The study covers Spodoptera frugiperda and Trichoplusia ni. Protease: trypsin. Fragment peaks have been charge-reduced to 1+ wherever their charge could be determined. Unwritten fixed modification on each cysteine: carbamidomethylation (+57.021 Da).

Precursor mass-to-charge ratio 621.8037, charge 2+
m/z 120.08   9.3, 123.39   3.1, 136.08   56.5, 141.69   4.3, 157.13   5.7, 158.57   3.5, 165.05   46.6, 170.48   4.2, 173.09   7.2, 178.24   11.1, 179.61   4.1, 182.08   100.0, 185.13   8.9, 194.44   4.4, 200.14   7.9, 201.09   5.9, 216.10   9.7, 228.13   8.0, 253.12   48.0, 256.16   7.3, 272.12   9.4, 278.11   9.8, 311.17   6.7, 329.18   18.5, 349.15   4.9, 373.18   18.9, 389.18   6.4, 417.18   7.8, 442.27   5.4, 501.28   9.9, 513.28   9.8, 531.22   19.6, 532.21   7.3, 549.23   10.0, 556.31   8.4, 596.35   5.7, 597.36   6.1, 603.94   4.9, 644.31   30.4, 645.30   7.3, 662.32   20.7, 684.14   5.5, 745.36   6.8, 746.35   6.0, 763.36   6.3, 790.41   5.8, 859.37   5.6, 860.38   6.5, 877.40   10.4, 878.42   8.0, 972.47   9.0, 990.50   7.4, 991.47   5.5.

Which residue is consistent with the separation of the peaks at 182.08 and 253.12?
The two peaks differ by 71.04; this matches alanine (A), residue mass 71.04.

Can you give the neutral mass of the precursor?
With 1.00728 as the proton mass, (m/z − 1.00728) × 2 = 1241.593 Da.

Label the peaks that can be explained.
y1 +Y (182.08); y2 +A (253.12); b2 +EA (201.09); b3 +A (272.12); b5 +YN (549.23); b6 +I (662.32); b7 +T (763.36); b8 +N (877.40); b9 +L (990.50); y7-H2O (790.41); b4-H2O (417.18); b5-H2O (531.22); b5-NH3 (532.21); b6-H2O (644.31); b6-NH3 (645.30); b7-H2O (745.36); b7-NH3 (746.35); b8-NH3 (860.38); b9-H2O (972.47); a2 (173.09); int(LA-CO) (157.13); int(LA) (185.13); int(NI-CO) (200.14); int(TN) (216.10); int(NI) (228.13); int(YN) (278.11); int(NIT-H2O) (311.17); int(NIT) (329.18); int(AYN) (349.15); int(ITNL) (442.27); Imm-Y (136.08)

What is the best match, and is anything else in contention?
- EAAYNITNLAY (prob. 0.99)

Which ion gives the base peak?
The signal at m/z 182.08 corresponds to y1, namely the last residue (Y), charge 1+.

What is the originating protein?
SFRICE_005175 (SFRICE_005175, A0A2H1WQT2, Spodoptera frugiperda), residues 260 to 270; the same sequence is also encoded elsewhere (other genes: 2).